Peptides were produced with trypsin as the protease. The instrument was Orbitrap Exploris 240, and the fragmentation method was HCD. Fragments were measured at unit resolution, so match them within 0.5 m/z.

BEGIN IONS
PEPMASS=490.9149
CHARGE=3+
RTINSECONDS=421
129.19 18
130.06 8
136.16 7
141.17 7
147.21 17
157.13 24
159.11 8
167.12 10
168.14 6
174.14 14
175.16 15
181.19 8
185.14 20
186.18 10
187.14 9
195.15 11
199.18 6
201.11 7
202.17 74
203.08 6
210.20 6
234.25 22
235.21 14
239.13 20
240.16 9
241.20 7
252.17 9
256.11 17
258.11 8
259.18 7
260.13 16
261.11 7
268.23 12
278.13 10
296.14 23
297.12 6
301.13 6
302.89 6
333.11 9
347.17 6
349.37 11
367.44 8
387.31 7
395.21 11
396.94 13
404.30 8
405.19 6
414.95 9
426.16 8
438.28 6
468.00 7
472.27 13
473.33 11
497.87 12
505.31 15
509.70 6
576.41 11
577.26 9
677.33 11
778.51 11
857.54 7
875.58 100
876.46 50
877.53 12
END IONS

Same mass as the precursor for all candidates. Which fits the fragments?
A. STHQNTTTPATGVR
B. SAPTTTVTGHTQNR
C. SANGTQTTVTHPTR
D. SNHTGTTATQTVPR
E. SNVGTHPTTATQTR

Final answer: E, SNVGTHPTTATQTR. How many b and y ions match? 4 for A, 4 for B, 4 for C, 6 for D and 11 for E.

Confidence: near certain, 99%
Fragment assignments:
y8 875.58
b2 202.17
y8 isotope 876.46
y1-H2O 157.13
b2-NH3 185.14
y4 505.31
y1 175.16
a2 174.14
y6 677.33
y7 778.51
y5 576.41
y2-H2O 258.11
y3 404.30
y8-H2O 857.54
y3-NH3 387.31
b3 301.13
y8 2+ 438.28
b7 2+ 347.17